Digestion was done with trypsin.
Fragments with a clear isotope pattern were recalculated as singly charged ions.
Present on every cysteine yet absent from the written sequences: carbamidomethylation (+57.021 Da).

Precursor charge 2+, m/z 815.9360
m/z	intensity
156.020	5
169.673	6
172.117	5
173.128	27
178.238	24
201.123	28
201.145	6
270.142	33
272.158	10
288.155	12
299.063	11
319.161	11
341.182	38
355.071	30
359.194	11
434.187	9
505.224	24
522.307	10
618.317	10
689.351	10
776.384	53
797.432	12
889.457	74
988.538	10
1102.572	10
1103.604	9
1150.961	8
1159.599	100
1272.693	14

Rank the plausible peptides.
1. SLSALGNVISALADGN(+0.98)K	strong, 95%

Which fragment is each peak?
1159.599 (y12+), 889.457 (y9+), 776.384 (y8+), 341.182 (b4-H2O+), 270.142 (b3-H2O+), 201.123 (b2+), 173.128 (a2+), 505.224 (y5+), 1272.693 (y13+), 288.155 (b3+), 359.194 (b4+), 319.161 (y3+), 618.317 (y6+), 689.351 (y7+), 988.538 (y10+), 1102.572 (y11+), 434.187 (y4+)

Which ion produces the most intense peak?
m/z 1159.599 is assigned as y12+, that is, the last 12 residues (GNVISALADGNK), charge 1+.

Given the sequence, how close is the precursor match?
Error in ppm: +0.1 (calculated m/z 815.9360).

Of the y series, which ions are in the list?
y3, y4, y5, y6, y7, y8, y9, y10, y11, y12 and y13.

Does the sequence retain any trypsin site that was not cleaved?
There are none.